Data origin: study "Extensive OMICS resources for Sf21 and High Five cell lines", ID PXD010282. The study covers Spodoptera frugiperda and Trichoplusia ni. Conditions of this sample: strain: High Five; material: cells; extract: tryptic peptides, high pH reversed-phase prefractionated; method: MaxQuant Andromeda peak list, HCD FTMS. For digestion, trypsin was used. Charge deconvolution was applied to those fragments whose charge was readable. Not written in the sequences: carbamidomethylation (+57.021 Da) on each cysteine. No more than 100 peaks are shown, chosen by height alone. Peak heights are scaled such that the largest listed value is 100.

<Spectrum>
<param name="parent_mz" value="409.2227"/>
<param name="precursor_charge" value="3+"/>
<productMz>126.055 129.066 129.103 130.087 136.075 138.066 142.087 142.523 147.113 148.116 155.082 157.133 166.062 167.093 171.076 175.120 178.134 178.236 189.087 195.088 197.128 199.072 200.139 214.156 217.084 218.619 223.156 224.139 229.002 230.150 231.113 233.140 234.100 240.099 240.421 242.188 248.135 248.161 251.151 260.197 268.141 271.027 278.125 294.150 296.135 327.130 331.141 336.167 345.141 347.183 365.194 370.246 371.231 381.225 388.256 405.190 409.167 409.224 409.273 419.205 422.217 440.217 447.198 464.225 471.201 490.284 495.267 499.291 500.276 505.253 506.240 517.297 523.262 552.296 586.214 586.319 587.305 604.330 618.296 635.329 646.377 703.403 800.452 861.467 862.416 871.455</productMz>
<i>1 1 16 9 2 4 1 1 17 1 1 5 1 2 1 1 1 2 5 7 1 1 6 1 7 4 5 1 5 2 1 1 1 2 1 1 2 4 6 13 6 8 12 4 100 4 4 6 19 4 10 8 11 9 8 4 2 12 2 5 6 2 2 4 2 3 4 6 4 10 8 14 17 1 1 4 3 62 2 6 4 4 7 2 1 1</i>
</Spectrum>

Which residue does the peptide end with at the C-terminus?
Lysine (K)

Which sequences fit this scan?
NIHGTVSEQLK
Confidence: very strong
Other candidates: nothing close

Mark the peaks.
y1 (147.113); y2 (260.197); y3 (388.256); y4 (517.297); y5 (604.330); y6 (703.403); y8 (861.467); b3 (365.194); b4 (422.217); b5 (523.262); y1-H2O (129.103); y1-NH3 (130.087); y2-H2O (242.188); y3-H2O (370.246); y3-NH3 (371.231); y4-H2O (499.291); y4-NH3 (500.276); y5-H2O (586.319); y5-NH3 (587.305); b3-H2O (347.183); b4-NH3 (405.190); b5-H2O (505.253); b5-NH3 (506.240); a2 (200.139); a5 (495.267); precursor+++ (409.224); internal-HG-CO (167.093); internal-SE-CO (189.087); internal-HG (195.088); internal-SE-H2O (199.072); internal-SE (217.084); internal-IH-CO (223.156); internal-IH (251.151); internal-HGT-H2O (278.125); internal-HGT (296.135); internal-SEQ-H2O (327.130); internal-SEQ (345.141); y1 M+1 (148.116)

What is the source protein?
Calcium/calmodulin-dependent protein kinase type 1 (LOC118282113, A0A9R0DKQ8, Spodoptera frugiperda), residues 377 to 387 (shared; other genes: 2).

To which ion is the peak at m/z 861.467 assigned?
The peak at m/z 861.467 is the ion y8, which here means the last 8 residues (GTVSEQLK), charge 1+.

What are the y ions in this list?
y1, y2, y3, y4, y5, y6 and y8.

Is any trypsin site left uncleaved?
No missed sites.